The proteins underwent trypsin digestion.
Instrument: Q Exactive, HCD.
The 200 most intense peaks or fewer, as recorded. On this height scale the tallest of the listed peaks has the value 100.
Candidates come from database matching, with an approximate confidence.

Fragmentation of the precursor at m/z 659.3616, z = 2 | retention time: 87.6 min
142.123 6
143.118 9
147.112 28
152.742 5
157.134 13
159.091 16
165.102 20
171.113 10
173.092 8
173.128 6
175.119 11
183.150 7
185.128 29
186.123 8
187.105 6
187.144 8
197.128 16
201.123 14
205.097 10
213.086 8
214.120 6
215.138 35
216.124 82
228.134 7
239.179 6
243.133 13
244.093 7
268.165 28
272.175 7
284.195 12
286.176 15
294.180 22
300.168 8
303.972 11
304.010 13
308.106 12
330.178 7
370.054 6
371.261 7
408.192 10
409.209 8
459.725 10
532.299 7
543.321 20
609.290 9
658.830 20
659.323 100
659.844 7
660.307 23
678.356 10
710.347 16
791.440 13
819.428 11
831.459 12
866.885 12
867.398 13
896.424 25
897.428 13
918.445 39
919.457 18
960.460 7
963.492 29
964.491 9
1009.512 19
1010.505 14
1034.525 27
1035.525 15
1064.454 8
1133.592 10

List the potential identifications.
{"IAVAGDLFQLDR": "near certain, 99%"}

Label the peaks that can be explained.
157.134 (a2); 175.119 (y1); 185.128 (b2); 284.195 (b3); 678.356 (y5); 791.440 (y6); 963.492 (y8); 964.491 (y8 13C); 1034.525 (y9); 1035.525 (y9 13C); 1133.592 (y10)

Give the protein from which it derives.
Growth arrest-specific protein 6 (GAS6, A0A3Q1MAA6), residues 398 to 409.